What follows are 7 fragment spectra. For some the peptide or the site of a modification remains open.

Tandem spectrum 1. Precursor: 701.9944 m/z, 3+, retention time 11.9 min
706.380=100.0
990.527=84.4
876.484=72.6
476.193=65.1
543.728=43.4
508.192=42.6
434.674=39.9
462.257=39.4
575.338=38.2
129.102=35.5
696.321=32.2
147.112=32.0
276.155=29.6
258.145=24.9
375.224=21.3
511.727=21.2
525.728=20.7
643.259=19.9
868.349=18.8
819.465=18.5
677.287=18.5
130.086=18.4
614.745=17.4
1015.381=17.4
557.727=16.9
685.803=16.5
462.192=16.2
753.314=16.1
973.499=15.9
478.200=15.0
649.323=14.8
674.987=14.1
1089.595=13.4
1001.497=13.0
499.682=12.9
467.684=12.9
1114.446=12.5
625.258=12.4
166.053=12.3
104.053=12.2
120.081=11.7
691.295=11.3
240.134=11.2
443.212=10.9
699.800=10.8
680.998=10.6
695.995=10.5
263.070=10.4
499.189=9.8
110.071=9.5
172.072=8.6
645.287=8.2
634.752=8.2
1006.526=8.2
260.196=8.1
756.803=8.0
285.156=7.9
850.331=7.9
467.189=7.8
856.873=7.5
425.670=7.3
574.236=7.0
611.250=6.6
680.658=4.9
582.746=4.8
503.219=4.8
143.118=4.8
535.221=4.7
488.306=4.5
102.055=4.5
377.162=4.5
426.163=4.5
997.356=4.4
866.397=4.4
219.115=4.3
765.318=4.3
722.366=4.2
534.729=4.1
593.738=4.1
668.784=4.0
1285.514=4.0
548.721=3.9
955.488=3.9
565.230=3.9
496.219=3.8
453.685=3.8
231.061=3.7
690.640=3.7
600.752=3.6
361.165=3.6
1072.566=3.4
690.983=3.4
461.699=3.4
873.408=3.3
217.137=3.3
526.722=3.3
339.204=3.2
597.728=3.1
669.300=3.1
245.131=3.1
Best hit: DDKHEQDM(+15.99)VNGIMLSVEK - 0.99
Cleavages seen: 16 of 17
Annotation: 147.112 -> y1 | 276.155 -> y2 | 375.224 -> y3 | 462.257 -> y4 | 575.338 -> y5 | 706.380 -> y6 | 819.465 -> y7 | 876.484 -> y8 | 990.527 -> y9 | 1089.595 -> y10 | 873.408 -> y15^2+ | 231.061 -> b2 | 496.219 -> b4 | 625.258 -> b5 | 753.314 -> b6 | 377.162 -> b6^2+ | 868.349 -> b7 | 434.674 -> b7^2+ | 1015.381 -> b8 | 508.192 -> b8^2+ | 1114.446 -> b9 | 557.727 -> b9^2+ | 614.745 -> b10^2+ | 1285.514 -> b11 | 643.259 -> b11^2+ | 699.800 -> b12^2+ | 765.318 -> b13^2+ | 129.102 -> y1-18 | 130.086 -> y1-17 | 258.145 -> y2-18 | 973.499 -> y9-17 | 1072.566 -> y10-17 | 478.200 -> b4-18 | 850.331 -> b7-18 | 425.670 -> b7-18^2+ | 426.163 -> b7-17^2+ | 997.356 -> b8-18 | 499.189 -> b8-18^2+ | 499.682 -> b8-17^2+ | 548.721 -> b9-18^2+ | 634.752 -> b11-17^2+ | 691.295 -> b12-17^2+ | 756.803 -> b13-17^2+ | 856.873 -> b15-17^2+ | 680.658 -> precursor-64^3+ | 695.995 -> precursor-18^3+ | 696.321 -> precursor-17^3+ | 172.072 -> NG internal | 217.137 -> IM-28 internal | 245.131 -> IM internal | 263.070 -> DM(+15.99) internal | 285.156 -> NGI internal | 102.055 -> E immonium | 104.053 -> M immonium | 110.071 -> H immonium | 680.998 -> precursor-64^3+ iso1

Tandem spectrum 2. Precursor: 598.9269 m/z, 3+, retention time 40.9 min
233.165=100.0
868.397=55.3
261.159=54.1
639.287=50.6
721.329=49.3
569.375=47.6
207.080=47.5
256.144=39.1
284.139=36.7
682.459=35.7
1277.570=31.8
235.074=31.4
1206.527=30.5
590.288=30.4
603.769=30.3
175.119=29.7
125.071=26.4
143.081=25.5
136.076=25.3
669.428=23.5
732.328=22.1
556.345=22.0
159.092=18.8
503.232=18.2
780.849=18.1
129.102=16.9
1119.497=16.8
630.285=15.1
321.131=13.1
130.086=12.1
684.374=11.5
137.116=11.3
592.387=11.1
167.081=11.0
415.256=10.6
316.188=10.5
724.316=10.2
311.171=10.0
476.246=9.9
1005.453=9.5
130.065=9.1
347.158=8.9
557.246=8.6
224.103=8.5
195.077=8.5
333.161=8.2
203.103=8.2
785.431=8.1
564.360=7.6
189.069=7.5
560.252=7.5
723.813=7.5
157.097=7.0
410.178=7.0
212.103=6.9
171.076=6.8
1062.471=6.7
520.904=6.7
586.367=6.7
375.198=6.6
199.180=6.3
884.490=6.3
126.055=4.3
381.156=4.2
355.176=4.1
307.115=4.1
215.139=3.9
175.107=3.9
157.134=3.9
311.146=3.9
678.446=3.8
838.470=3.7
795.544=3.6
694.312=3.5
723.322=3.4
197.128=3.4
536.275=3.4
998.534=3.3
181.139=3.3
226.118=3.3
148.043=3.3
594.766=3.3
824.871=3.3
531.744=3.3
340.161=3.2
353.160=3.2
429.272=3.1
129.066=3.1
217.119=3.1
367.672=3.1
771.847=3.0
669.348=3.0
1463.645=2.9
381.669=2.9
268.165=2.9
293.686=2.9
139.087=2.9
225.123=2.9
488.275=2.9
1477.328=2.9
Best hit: M(+15.99)SPWASGGHFMNTAER - 0.99
Cleavages seen: 13 of 15
Annotation: 175.119 -> y1 | 375.198 -> y3 | 476.246 -> y4 | 590.288 -> y5 | 721.329 -> y6 | 868.397 -> y7 | 1005.453 -> y8 | 503.232 -> y8^2+ | 1062.471 -> y9 | 531.744 -> y9^2+ | 1119.497 -> y10 | 560.252 -> y10^2+ | 1206.527 -> y11 | 603.769 -> y11^2+ | 1277.570 -> y12 | 639.287 -> y12^2+ | 1463.645 -> y13 | 732.328 -> y13^2+ | 780.849 -> y14^2+ | 520.904 -> y14^3+ | 235.074 -> b2 | 594.766 -> y11-18^2+ | 630.285 -> y12-18^2+ | 723.322 -> y13-18^2+ | 723.813 -> y13-17^2+ | 771.847 -> y14-18^2+ | 171.076 -> b2-64 | 207.080 -> a2 | 256.144 -> PW-28 internal | 284.139 -> PW internal | 355.176 -> PWA internal | 159.092 -> W immonium | 724.316 -> y13-17^2+ iso1

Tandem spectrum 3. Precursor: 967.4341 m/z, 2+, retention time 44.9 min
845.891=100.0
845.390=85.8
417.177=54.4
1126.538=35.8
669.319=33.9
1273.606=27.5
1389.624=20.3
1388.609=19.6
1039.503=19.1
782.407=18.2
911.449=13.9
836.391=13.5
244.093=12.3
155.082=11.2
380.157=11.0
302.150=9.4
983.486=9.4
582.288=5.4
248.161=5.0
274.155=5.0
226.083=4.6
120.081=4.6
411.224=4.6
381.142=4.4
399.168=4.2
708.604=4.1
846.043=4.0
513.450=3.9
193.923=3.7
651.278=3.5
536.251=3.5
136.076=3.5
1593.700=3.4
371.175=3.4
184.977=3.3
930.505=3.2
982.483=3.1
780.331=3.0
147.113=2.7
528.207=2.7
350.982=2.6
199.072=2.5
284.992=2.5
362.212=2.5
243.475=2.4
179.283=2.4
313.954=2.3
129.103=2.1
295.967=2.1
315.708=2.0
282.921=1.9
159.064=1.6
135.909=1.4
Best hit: ENPGFDFSGAEISGNYTK at M+1 - 0.90
Cleavages seen: 12 of 17
Annotation: 147.113 -> y1 | 248.161 -> y2 | 411.224 -> y3 | 582.288 -> y5 | 669.319 -> y6 | 782.407 -> y7 | 911.449 -> y8 | 982.483 -> y9 | 1039.503 -> y10 | 1126.538 -> y11 | 1273.606 -> y12 | 845.390 -> y16^2+ | 244.093 -> b2 | 129.103 -> y1-18 | 836.391 -> y16-18^2+ | 226.083 -> b2-18 | 380.157 -> b4-18 | 381.142 -> b4-17 | 528.207 -> b5-17 | 155.082 -> PG internal | 302.150 -> PGF internal | 417.177 -> PGFD internal | 651.278 -> PGFDFS internal | 120.081 -> F immonium | 136.076 -> Y immonium | 845.891 -> y16^2+ iso1 | 983.486 -> y9 iso1

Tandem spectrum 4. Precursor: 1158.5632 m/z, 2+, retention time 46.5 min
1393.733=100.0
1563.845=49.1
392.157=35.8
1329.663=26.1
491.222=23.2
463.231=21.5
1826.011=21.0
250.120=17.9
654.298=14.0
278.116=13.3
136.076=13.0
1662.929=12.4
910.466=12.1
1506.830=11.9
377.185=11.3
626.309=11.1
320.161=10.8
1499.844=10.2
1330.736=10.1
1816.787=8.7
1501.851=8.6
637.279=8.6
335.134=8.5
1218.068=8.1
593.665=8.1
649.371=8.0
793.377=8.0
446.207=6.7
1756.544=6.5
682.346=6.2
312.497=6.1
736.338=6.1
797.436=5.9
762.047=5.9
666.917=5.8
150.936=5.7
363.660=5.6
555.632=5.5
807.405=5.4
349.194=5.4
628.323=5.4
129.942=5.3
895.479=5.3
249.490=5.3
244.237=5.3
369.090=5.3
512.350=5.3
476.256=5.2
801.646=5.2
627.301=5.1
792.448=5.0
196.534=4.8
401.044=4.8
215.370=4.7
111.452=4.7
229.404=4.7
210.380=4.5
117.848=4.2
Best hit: NYGGVYVGLPSEAVNM(+15.99)VSSQTK - 0.60
Annotation: 278.116 -> b2 | 335.134 -> b3 | 392.157 -> b4 | 491.222 -> b5 | 654.298 -> b6 | 1329.663 -> y13-64 | 736.338 -> b7-17 | 250.120 -> a2 | 463.231 -> a5 | 320.161 -> GVY internal | 377.185 -> YGGV internal | 136.076 -> Y immonium

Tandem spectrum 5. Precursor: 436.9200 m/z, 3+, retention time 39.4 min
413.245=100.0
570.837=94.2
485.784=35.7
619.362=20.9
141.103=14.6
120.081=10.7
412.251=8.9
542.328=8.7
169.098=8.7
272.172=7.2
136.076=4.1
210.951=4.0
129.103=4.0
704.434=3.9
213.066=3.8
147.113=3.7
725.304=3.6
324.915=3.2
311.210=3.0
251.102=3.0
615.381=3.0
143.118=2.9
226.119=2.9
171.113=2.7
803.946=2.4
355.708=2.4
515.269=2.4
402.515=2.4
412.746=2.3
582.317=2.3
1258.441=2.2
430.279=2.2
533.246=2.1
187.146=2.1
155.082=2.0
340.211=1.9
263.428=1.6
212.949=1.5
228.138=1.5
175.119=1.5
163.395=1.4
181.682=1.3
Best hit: APGIFLGRPQPR - 0.90
Cleavages seen: 8 of 11
Annotation: 175.119 -> y1 | 272.172 -> y2 | 355.708 -> y6^2+ | 412.251 -> y7^2+ | 485.784 -> y8^2+ | 542.328 -> y9^2+ | 570.837 -> y10^2+ | 619.362 -> y11^2+ | 413.245 -> y11^3+ | 169.098 -> b2 | 226.119 -> b3 | 141.103 -> a2 | 143.118 -> GI-28 internal | 155.082 -> PG internal | 171.113 -> GI internal | 120.081 -> F immonium

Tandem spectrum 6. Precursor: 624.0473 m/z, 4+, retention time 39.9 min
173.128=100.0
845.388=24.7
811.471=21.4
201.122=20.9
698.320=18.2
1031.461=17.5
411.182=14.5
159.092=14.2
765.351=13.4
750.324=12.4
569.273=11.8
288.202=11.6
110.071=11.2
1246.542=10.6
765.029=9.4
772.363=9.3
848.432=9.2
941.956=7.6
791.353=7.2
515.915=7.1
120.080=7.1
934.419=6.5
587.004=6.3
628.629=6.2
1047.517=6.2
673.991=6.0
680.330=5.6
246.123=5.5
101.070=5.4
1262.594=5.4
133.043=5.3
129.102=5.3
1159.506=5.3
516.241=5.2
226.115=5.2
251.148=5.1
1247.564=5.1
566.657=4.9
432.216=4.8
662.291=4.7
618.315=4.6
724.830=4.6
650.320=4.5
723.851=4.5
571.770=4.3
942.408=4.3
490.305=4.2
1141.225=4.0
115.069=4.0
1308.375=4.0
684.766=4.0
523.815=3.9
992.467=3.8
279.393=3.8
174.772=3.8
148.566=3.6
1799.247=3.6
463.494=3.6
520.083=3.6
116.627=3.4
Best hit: SIC(+57.02)IHPQNPSLSQWFEHQER - 0.99
Cleavages seen: 13 of 19
Annotation: 432.216 -> y3 | 569.273 -> y4 | 698.320 -> y5 | 845.388 -> y6 | 1031.461 -> y7 | 516.241 -> y7^2+ | 1159.506 -> y8 | 1246.542 -> y9 | 680.330 -> y10^2+ | 723.851 -> y11^2+ | 772.363 -> y12^2+ | 941.956 -> y15^2+ | 673.991 -> y16^3+ | 765.029 -> y18^3+ | 201.122 -> b2 | 1047.517 -> b9 | 173.128 -> a2 | 251.148 -> IH internal | 411.182 -> C(+57.02)IH internal | 101.070 -> Q immonium | 110.071 -> H immonium | 120.080 -> F immonium | 133.043 -> C(cam) immonium | 159.092 -> W immonium

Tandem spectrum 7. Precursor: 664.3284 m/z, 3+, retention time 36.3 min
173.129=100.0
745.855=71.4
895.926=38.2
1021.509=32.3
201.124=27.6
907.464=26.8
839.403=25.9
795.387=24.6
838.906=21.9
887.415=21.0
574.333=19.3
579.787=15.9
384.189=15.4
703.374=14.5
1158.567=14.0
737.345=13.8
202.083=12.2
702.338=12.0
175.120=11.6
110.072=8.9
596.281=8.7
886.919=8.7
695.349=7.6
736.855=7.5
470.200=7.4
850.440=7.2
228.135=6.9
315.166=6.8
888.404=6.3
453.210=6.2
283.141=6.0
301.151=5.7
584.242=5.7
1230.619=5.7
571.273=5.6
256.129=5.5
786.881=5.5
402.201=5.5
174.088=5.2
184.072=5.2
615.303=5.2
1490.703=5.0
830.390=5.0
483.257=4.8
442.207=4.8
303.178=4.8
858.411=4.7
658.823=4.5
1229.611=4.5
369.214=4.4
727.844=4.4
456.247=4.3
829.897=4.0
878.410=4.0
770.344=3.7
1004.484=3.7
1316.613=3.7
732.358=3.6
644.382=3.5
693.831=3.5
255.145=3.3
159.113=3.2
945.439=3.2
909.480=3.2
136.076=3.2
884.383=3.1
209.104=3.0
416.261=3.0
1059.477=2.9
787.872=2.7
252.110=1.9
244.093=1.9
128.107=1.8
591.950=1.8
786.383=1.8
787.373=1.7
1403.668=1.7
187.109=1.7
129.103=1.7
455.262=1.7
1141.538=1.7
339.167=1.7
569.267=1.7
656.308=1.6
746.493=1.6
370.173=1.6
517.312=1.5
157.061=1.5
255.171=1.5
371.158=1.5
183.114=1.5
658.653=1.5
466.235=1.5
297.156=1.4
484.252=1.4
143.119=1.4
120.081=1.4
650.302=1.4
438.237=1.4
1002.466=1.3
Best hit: SLNSVSSSAHNGFEGTIQR - 0.99
Cleavages seen: 17 of 18
Annotation: 175.120 -> y1 | 303.178 -> y2 | 416.261 -> y3 | 517.312 -> y4 | 574.333 -> y5 | 703.374 -> y6 | 850.440 -> y7 | 907.464 -> y8 | 1021.509 -> y9 | 1158.567 -> y10 | 579.787 -> y10^2+ | 1229.611 -> y11 | 615.303 -> y11^2+ | 658.823 -> y12^2+ | 1403.668 -> y13 | 702.338 -> y13^2+ | 1490.703 -> y14 | 745.855 -> y14^2+ | 795.387 -> y15^2+ | 838.906 -> y16^2+ | 895.926 -> y17^2+ | 201.124 -> b2 | 315.166 -> b3 | 402.201 -> b4 | 571.273 -> b12^2+ | 1004.484 -> y9-17 | 650.302 -> y12-17^2+ | 693.831 -> y13-17^2+ | 736.855 -> y14-18^2+ | 737.345 -> y14-17^2+ | 786.383 -> y15-18^2+ | 786.881 -> y15-17^2+ | 829.897 -> y16-18^2+ | 830.390 -> y16-17^2+ | 886.919 -> y17-18^2+ | 887.415 -> y17-17^2+ | 183.114 -> b2-18 | 297.156 -> b3-18 | 384.189 -> b4-18 | 483.257 -> b5-18 | 173.129 -> a2 | 658.653 -> precursor-17^3+ | 159.113 -> SV-28 internal | 174.088 -> NS-28 internal | 184.072 -> NS-18 internal | 187.109 -> SV internal | 202.083 -> NS internal | 209.104 -> AH internal | 228.135 -> LN internal | 252.110 -> HN internal | 283.141 -> NSV-18 internal | 301.151 -> NSV internal | 110.072 -> H immonium | 120.081 -> F immonium | 839.403 -> y16^2+ iso1 | 1230.619 -> y11 iso1

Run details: Sample from Homo sapiens. For digestion, trypsin was used. Fragmentation was carried out by HCD.